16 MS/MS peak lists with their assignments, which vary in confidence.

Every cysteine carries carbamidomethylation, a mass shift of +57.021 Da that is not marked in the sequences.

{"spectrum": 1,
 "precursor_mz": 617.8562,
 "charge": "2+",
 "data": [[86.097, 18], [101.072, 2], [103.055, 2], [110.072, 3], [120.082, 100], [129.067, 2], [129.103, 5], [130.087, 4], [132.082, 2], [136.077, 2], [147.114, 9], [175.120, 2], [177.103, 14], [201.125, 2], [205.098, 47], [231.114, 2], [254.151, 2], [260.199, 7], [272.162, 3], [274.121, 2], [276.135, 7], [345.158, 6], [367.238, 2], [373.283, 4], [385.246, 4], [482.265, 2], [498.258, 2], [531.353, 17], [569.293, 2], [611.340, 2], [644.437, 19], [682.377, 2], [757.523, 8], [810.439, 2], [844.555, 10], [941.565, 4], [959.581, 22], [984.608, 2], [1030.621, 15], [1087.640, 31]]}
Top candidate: FGAS(fo)SLLASLLK (fair); else FGASS(fo)LLASLLK (speculative)
These differ only in where the modification sits.
Assigned peaks for the leading candidate: immonium F (120.08) | b2 (205.10) | y11 (1087.64) | y9 (959.58) | y6 (644.44) | immonium L/I (86.10) | y5 (531.35) | y10 (1030.62) | a2 (177.10) | y8 (844.56) | y1 (147.11) | y7 (757.52) | b3 (276.14) | y2 (260.20) | y1-H2O (129.10) | y9-H2O (941.57) | int(SLLA) (385.25) | y3 (373.28) | y1-NH3 (130.09) | int(LAS) (272.16) | int(SL) (201.13) | int(GA-CO) (101.07) | int(GA) (129.07) | int(LAS-H2O) (254.15)

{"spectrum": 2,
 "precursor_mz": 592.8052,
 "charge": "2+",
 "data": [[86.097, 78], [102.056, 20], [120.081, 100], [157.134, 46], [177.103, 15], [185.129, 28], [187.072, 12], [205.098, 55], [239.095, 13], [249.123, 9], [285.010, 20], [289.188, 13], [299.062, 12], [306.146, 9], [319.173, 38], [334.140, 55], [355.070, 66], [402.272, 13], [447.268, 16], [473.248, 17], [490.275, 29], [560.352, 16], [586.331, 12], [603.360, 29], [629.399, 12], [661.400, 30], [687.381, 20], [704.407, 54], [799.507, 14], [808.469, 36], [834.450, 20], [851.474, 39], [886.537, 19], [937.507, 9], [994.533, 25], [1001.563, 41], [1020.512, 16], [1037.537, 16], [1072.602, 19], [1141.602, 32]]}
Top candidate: FGEFTLK(carb)SGR (good)
Assigned peaks: immonium F (120.08) | immonium L/I (86.10) | b3 (334.14) | b2 (205.10) | y6 (704.41) | y7 (851.47) | y3 (319.17) | y4 (490.28) | y5 (603.36) | immonium E (102.06) | y7-NH3 (834.45) | y6-NH3 (687.38) | y4-NH3 (473.25) | y9-NH3 (1020.51) | y9 (1037.54) | a2 (177.10) | y5-NH3 (586.33) | int(GE) (187.07) | a3 (306.15) | int(FT) (249.12)

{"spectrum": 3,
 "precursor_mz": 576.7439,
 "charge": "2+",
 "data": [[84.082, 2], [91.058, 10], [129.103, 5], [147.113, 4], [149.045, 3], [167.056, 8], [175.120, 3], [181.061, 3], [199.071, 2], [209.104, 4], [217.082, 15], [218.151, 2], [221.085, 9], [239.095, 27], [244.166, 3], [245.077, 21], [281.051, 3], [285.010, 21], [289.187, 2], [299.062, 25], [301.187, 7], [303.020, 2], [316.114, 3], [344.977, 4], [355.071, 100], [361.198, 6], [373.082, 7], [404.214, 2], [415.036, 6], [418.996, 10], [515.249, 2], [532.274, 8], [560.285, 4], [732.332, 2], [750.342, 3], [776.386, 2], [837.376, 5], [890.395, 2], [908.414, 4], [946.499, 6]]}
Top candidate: DEASW(diox)QDAAK (good)
Assigned peaks: b2 (245.08) | a2 (217.08) | y5 (532.27) | y1-H2O (129.10) | y7 (837.38) | y8 (908.41) | y1 (147.11) | b3 (316.11) | y6 (750.34) | immonium K-NH3 (84.08) | y4 (404.21) | y6-H2O (732.33) | y2 (218.15) | y5-NH3 (515.25) | y8-H2O (890.40) | y3 (289.19)

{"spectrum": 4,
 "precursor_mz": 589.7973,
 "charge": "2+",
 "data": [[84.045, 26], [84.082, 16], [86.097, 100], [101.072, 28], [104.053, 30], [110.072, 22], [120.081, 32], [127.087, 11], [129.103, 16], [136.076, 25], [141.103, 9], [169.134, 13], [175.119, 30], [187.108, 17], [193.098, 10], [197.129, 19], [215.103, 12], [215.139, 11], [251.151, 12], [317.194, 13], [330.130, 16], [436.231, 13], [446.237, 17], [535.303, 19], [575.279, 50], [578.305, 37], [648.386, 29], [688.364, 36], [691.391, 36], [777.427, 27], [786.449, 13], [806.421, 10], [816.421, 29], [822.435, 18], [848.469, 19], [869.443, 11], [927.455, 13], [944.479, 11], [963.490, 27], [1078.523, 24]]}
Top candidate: VDDAELVNFR at M+1 (firm)
Assigned peaks: immonium L/I (86.10) | immonium F (120.08) | y1 (175.12) | y5 (648.39) | y8 (963.49) | y6 (777.43) | immonium E-H2O (84.05) | y9 (1078.52) | y7 (848.47) | y4 (535.30) | a2 (187.11) | b3 (330.13) | y3 (436.23) | b2 (215.10)

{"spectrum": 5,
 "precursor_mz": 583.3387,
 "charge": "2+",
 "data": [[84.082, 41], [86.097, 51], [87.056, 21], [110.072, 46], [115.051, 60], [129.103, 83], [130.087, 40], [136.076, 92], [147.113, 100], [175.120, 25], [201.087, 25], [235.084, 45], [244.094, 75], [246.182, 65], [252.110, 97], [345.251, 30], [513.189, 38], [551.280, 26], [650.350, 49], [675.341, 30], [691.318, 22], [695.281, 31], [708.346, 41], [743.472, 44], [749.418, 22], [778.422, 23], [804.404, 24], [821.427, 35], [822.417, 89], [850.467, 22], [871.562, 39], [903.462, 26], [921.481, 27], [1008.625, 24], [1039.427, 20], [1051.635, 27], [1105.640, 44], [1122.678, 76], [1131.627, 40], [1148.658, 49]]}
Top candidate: NHK(carb)DVAIVVK (good)
Assigned peaks: y1 (147.11) | b2 (252.11) | y1-H2O (129.10) | y2 (246.18) | immonium L/I (86.10) | immonium H (110.07) | b2-NH3 (235.08) | y7 (743.47) | immonium K-NH3 (84.08) | b6 (708.35) | y1-NH3 (130.09) | b7 (821.43) | y3 (345.25) | y9 (1051.64) | b7-NH3 (804.40) | b6-NH3 (691.32) | a1 (87.06)

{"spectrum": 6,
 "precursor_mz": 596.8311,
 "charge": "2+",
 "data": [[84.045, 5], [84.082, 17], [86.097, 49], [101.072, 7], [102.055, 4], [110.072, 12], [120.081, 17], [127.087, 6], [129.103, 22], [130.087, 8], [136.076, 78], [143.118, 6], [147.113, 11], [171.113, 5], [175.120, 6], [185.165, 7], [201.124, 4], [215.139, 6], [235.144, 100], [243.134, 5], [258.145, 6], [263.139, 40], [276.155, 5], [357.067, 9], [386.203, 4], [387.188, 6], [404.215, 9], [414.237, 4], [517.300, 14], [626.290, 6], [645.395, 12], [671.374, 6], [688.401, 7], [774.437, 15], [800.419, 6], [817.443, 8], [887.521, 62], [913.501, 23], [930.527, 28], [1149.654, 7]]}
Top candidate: YVLEK(carb)LQEK (good)
Assigned peaks: a2 (235.14) | immonium Y (136.08) | immonium L/I (86.10) | b2 (263.14) | y7 (930.53) | y7-NH3 (913.50) | y1-H2O (129.10) | immonium K-NH3 (84.08) | y4 (517.30) | y1 (147.11) | y3 (404.22) | y6 (817.44) | y1-NH3 (130.09) | immonium Q (101.07) | y5 (688.40) | y5-NH3 (671.37) | y6-NH3 (800.42) | int(LE-CO) (215.14) | y3-NH3 (387.19) | y2-H2O (258.15) | int(LE) (243.13) | y2 (276.16) | immonium E-H2O (84.05) | y3-H2O (386.20) | int(LEK(carb)) (414.24) | immonium E (102.06)

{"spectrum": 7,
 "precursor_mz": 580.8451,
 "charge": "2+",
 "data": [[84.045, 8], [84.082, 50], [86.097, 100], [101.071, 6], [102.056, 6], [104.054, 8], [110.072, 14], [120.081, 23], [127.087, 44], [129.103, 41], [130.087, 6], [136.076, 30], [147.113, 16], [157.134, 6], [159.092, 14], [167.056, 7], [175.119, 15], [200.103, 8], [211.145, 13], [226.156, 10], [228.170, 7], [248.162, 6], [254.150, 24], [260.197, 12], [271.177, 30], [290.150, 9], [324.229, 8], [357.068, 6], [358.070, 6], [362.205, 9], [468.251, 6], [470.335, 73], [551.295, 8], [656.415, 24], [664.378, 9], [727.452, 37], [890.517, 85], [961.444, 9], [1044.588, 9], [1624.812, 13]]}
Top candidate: VK(carb)YAWPLIK (good)
Assigned peaks: immonium L/I (86.10) | y7 (890.52) | y4 (470.34) | immonium K-NH3 (84.08) | y1-H2O (129.10) | y6 (727.45) | b2 (271.18) | immonium Y (136.08) | y5 (656.42) | b2-NH3 (254.15) | y1 (147.11) | immonium W (159.09) | int(PL) (211.15) | y2 (260.20) | y8-NH3 (1044.59) | int(PLI) (324.23) | y1-NH3 (130.09)

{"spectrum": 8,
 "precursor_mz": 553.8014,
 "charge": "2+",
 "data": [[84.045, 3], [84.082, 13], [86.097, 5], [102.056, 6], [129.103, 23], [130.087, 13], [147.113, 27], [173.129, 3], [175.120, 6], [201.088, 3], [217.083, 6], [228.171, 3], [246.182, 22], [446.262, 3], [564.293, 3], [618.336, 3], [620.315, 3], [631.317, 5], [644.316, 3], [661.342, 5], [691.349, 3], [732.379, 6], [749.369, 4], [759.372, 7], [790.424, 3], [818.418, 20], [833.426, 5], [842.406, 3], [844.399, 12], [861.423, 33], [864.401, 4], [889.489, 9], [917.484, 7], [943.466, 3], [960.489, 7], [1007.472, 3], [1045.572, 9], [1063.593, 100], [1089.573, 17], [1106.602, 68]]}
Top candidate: RGFK(carb)EAEVK (fair); else (carb)-RGFKEAEVK (speculative)
These differ only in where the modification sits.
Assigned peaks for the leading candidate: precursor (1106.60) | b7 (861.42) | y1 (147.11) | y1-H2O (129.10) | y2 (246.18) | y1-NH3 (130.09) | immonium K-NH3 (84.08) | b7-NH3 (844.40) | b8 (960.49) | b6 (732.38) | immonium E (102.06) | b5 (661.34) | a7 (833.43) | b5-NH3 (644.32) | y4 (446.26) | b8-NH3 (943.47) | y2-H2O (228.17) | immonium E-H2O (84.05)

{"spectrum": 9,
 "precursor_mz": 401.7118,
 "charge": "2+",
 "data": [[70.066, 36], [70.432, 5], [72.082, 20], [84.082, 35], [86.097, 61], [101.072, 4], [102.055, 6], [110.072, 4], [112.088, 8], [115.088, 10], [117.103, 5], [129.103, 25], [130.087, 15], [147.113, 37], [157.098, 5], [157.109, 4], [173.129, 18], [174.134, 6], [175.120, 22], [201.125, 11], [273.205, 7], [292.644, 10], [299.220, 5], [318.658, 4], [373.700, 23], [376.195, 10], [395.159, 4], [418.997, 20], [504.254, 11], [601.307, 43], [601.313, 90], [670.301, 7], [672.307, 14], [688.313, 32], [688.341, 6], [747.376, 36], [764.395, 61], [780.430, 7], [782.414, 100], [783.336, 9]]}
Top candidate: ISPQSNR at M+1 (tentative); else LSPQSNR at M+1 (tentative)
The sequence fits with Ile and with Leu.
Assigned peaks for the leading candidate: immonium L/I (86.10) | y5 (601.31) | immonium P (70.07) | y1 (175.12) | a2 (173.13) | y4 (504.25) | b2 (201.13) | y5-NH3^2 (292.64) | y3 (376.20) | immonium R-NH3 (112.09) | y6 (688.34) | a2 iso1 (174.13) | immonium Q (101.07) | y1-H2O (157.11)

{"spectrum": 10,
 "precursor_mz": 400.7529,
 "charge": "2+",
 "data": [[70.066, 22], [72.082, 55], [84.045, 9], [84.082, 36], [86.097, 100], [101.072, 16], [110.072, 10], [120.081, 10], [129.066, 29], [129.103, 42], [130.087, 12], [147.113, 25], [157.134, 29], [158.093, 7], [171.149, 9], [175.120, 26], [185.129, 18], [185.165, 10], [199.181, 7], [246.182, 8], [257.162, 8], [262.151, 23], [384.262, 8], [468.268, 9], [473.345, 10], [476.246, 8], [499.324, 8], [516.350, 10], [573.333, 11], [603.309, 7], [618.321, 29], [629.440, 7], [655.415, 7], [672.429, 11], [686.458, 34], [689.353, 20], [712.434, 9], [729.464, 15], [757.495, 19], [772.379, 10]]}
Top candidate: AGGVK(carb)VVK (good)
Assigned peaks: immonium V (72.08) | y1-H2O (129.10) | immonium K-NH3 (84.08) | b2 (129.07) | y1 (147.11) | a2 (101.07) | y7 (729.46) | y1-NH3 (130.09) | y4 (516.35) | y7-NH3 (712.43) | y2 (246.18) | y4-NH3 (499.32) | a3 (158.09) | y6-NH3 (655.42)

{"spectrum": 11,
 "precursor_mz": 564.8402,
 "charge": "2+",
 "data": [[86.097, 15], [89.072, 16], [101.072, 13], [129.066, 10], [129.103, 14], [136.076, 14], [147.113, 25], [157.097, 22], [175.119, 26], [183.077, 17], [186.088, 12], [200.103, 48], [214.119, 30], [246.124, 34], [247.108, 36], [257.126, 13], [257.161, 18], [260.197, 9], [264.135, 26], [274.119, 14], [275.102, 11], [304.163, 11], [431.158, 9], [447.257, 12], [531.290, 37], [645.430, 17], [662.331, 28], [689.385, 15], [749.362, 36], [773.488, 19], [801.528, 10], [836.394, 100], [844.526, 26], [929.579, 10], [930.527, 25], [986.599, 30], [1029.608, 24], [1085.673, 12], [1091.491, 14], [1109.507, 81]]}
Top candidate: VGGAAQTK(carb)IIK (good)
Assigned peaks: int(GAA) (200.10) | b3 (214.12) | y7 (844.53) | y1 (147.11) | y10 (1029.61) | b2 (157.10) | y6 (773.49) | y5 (645.43) | immonium L/I (86.10) | a2 (129.10) | immonium Q (101.07) | int(GGAA) (257.13) | int(GGA) (186.09) | y2 (260.20)

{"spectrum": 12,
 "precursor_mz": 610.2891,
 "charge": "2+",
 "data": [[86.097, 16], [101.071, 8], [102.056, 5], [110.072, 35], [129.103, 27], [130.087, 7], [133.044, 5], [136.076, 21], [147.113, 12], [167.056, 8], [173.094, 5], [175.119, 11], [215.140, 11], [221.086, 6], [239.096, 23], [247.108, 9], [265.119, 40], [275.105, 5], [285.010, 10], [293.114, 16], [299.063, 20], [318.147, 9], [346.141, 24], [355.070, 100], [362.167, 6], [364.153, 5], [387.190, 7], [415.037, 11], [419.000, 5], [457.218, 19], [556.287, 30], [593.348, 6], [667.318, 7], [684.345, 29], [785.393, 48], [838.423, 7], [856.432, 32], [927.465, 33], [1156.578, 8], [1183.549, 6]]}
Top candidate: EYAATQVD(-h2o)GQR (good)
Assigned peaks: y7 (785.39) | a2 (265.12) | y9 (927.47) | y8 (856.43) | y5 (556.29) | y6 (684.35) | b3-H2O (346.14) | immonium Y (136.08) | y4 (457.22) | b2 (293.11) | y1 (175.12) | immonium Q (101.07) | y6-NH3 (667.32) | y8-H2O (838.42) | b3 (364.15) | int(AT) (173.09) | b2-H2O (275.11) | a1 (102.06)

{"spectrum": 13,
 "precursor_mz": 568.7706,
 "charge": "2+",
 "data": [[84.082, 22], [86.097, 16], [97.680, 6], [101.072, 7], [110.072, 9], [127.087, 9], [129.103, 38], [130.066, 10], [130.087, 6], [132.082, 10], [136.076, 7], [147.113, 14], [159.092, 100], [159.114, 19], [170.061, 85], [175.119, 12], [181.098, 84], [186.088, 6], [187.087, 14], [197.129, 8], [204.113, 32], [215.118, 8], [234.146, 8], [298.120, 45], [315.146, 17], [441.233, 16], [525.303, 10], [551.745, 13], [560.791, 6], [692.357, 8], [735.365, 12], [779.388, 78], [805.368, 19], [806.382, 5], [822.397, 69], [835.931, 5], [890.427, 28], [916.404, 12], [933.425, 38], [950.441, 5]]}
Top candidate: WQSSGGEK(carb)SK (fair)
Assigned peaks: immonium W (159.09) | y8 (822.40) | b2-NH3 (298.12) | y1-H2O (129.10) | y9-NH3 (933.43) | immonium K-NH3 (84.08) | y8-NH3 (805.37) | b2 (315.15) | y1 (147.11) | y7 (735.37) | y2 (234.15) | immonium Q (101.07) | y1-NH3 (130.09)

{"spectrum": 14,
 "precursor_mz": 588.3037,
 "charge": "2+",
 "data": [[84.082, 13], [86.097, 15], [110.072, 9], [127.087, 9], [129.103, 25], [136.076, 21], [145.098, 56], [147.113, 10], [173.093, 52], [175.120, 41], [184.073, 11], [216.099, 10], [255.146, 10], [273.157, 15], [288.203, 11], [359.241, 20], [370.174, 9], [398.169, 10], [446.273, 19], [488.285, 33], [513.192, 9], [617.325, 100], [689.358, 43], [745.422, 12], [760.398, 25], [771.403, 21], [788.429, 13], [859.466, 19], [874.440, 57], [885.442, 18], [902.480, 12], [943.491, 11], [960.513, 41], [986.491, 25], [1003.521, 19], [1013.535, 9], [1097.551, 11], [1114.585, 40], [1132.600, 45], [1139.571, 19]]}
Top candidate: TATNK(carb)EEAIR (good)
Assigned peaks: y5 (617.33) | a2 (145.10) | b2 (173.09) | y1 (175.12) | y4 (488.29) | y8-NH3 (986.49) | y6-NH3 (771.40) | y3 (359.24) | y8 (1003.52) | y7-NH3 (885.44) | immonium L/I (86.10) | y6 (788.43) | y7 (902.48) | y2 (288.20) | int(TN) (216.10) | b4-H2O (370.17)

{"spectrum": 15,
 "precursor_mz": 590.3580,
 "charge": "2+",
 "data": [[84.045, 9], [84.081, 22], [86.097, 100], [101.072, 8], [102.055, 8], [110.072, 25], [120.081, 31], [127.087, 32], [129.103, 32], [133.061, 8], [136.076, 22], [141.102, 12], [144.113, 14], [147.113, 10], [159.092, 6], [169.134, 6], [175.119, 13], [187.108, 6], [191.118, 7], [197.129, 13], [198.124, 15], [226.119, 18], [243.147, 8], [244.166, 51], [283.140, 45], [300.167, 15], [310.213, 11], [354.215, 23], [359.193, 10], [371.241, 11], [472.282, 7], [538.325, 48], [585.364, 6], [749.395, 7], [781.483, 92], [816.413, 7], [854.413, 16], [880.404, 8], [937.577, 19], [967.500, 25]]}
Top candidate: K(carb)AGVPVLIDPK (good)
Assigned peaks: immonium L/I (86.10) | y7 (781.48) | y2 (244.17) | int(PVLID) (538.33) | b3-NH3 (283.14) | y1-H2O (129.10) | immonium K-NH3 (84.08) | y9 (937.58) | b2-NH3 (226.12) | b3 (300.17) | a1 (144.11) | int(VP) (197.13) | int(PVL) (310.21) | y3 (359.19) | y1 (147.11) | b2 (243.15) | y4 (472.28) | int(VP-CO) (169.13) | y5 (585.36)

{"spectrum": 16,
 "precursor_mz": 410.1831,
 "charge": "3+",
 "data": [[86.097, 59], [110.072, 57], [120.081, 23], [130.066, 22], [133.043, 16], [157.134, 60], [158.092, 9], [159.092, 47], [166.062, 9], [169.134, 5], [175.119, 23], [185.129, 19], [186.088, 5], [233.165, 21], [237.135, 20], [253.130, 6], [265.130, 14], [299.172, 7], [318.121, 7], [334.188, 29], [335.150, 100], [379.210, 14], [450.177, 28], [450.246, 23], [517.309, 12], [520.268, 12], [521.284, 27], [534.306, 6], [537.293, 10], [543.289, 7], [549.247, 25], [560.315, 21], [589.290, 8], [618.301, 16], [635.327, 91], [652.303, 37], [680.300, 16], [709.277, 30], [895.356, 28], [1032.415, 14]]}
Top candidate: PVHWCVDCR (firm)
Assigned peaks: y2 (335.15) | immonium H (110.07) | immonium W (159.09) | a5 (652.30) | y5 (709.28) | b3 (334.19) | y6 (895.36) | y3 (450.18) | y4 (549.25) | y1 (175.12) | int(VH) (237.14) | b5 (680.30) | immonium C(cam) (133.04) | y7 (1032.42) | b4 (520.27) | y1-NH3 (158.09) | y2-NH3 (318.12) | a2 (169.13)

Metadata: The sample was sourced from Enterobacter cloacae. Enzymatic digestion was performed using trypsin. MS used: Q Exactive Plus. The peak lists were processed by MaxQuant, which moves fragments of known charge to their 1+ m/z.